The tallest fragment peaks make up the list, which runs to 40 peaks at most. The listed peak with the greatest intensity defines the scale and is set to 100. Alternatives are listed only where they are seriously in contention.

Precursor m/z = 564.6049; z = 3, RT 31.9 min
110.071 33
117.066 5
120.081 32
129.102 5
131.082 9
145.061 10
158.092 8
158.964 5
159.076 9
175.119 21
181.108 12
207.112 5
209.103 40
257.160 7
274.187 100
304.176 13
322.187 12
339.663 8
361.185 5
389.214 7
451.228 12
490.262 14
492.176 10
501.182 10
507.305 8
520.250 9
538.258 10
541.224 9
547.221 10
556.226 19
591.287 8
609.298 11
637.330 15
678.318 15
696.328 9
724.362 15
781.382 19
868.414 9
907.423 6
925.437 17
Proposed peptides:
1) HALQ(+0.98)SASAGSGSFTDVR [secure]
PTMs: deamidation on Q4 | Formula: C70H110N22O27 | Calculated monoisotopic mass: 1690.7911 Da | Explained intensity: 85% | Species: Mus musculus | Neutral mass: 1690.793 Da
Annotation:
  274.187 y2
  209.103 b2
  110.071 imm(H)
  120.081 imm(F)
  175.119 y1
  781.382 y7
  925.437 y9
  678.318 b7-18
  637.330 y5
  724.362 y6
  490.262 y4
  304.176 b3-18
  451.228 b4
  181.108 a2
  322.187 b3
  609.298 b6
  538.258 b5
  145.061 GS internal
  520.250 b5-18
  868.414 y8
  159.076 SA internal
  131.082 SA-28 internal
  696.328 b7
  339.663 b7-18^2+
  158.092 y1-17
  591.287 b6-18
  389.214 y3
  257.160 y2-17
  907.423 y9-18
  117.066 GS-28 internal

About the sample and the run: The sample was obtained from Mus musculus. Sample details: strain: CD1; material: plasma; extract: heparin-bound fraction; health: normal pancreas. Digested with trypsin. Acquisition instrument: Q Exactive.